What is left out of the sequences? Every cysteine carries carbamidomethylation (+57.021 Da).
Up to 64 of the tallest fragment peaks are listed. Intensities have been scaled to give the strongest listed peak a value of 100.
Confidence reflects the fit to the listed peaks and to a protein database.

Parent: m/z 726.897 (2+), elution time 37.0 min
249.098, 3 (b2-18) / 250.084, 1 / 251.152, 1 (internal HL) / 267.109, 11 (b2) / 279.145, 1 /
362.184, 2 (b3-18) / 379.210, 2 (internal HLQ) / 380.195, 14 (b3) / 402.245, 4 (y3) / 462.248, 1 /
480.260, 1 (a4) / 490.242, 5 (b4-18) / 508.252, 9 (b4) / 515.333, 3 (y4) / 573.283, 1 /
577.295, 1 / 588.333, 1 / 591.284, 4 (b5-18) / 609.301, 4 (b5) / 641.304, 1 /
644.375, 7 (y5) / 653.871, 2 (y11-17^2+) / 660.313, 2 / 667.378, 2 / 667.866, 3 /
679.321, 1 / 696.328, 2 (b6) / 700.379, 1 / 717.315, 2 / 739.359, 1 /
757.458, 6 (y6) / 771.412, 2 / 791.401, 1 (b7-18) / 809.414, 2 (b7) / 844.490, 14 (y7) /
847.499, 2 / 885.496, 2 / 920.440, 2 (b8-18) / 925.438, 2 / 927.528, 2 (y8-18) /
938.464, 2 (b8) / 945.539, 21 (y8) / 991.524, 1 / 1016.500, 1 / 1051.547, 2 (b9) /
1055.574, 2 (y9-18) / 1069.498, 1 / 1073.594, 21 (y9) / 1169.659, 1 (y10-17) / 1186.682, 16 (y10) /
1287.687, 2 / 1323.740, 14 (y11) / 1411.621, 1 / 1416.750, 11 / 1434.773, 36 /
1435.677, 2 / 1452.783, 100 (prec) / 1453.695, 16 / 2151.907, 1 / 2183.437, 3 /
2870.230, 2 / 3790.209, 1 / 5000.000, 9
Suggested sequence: EHLQTSLEIVQR
Confidence: very strong
Modifications: none
Monoisotopic mass: 1451.7732 Da
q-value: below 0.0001
Precursor neutral mass: 1451.779 Da
Residues the ladder does not order: V10-R12

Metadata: The sample is from Adineta vaga. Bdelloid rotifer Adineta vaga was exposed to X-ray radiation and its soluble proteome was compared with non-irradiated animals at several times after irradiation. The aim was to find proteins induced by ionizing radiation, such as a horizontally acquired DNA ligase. Sample conditions: material: whole animal soluble protein extract. The peptides result from digestion with trypsin. MS used: timsTOF Pro.